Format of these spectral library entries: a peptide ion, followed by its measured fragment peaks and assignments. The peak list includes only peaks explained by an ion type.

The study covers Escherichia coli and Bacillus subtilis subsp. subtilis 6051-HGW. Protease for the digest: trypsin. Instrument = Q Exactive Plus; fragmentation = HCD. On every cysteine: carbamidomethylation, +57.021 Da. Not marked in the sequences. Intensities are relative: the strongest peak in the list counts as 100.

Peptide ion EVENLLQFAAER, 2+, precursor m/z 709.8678
102.055, 18.5 <a1>
120.081, 5.2 <imm F>
175.119, 27.2 <y1>
200.140, 6.9 <int NL-CO>
201.123, 72.4 <a2>
211.108, 23.2 <b2-H2O>
226.082, 15.1 <int EN-H2O>
228.134, 5.4 <int NL>
229.118, 22.8 <b2>
244.093, 22.4 <int EN>
304.162, 5.5 <y2>
339.165, 11.5 <int ENL-H2O>
340.150, 13.1 <b3-H2O>
343.161, 4.6 <int VEN>
357.177, 15.1 <int ENL>
375.198, 18.4 <y3>
446.235, 27.9 <y4>
454.193, 23.9 <b4-H2O>
455.181, 5.9 <b4-NH3>
557.294, 6.6 <a5>
567.277, 28.0 <b5-H2O>
585.288, 12.3 <b5>
593.303, 61.3 <y5>
721.363, 83.5 <y6>
834.445, 100.0 <y7>
947.531, 34.6 <y8>
1061.563, 45.0 <y9>
1190.612, 32.6 <y10>
Posterior probability: 99%

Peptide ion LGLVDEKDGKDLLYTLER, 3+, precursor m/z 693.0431
143.118, 19.2 <a2>
171.113, 33.9 <b2>
175.119, 51.9 <y1>
284.197, 45.2 <b3>
518.293, 36.9 <y4>
585.804, 11.1 <b11++>
681.355, 100.0 <y5>
725.895, 14.3 <y12++>
781.415, 12.8 <y13-H2O++>
790.419, 24.4 <y13++>
794.440, 41.9 <y6>
847.931, 47.0 <y14++>
897.466, 36.9 <y15++>
907.524, 26.3 <y7>
954.008, 12.5 <y16++>
982.519, 27.3 <y17++>
1022.552, 32.4 <y8>
1207.670, 16.0 <y10>
1322.685, 14.3 <y11>
Posterior probability: 99%

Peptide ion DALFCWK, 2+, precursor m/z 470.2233
84.081, 1.7 <imm K-NH3>
86.097, 100.0 <imm L/I>
88.040, 2.1 <a1>
120.081, 6.8 <imm F>
129.103, 5.8 <y1-H2O>
147.113, 6.0 <y1>
157.134, 5.1 <int AL-CO>
159.077, 54.5 <a2>
159.090, 3.5 <imm W>
185.129, 2.3 <int AL>
187.072, 24.6 <b2>
300.157, 4.5 <b3>
308.107, 7.5 <int FC>
319.123, 6.3 <int CW-CO>
333.191, 17.4 <y2>
347.116, 2.1 <int CW>
377.192, 2.2 <y5++>
421.190, 5.7 <int LFC>
493.225, 16.9 <y3>
640.290, 30.4 <y4>
753.370, 8.1 <y5>
Posterior probability: 99%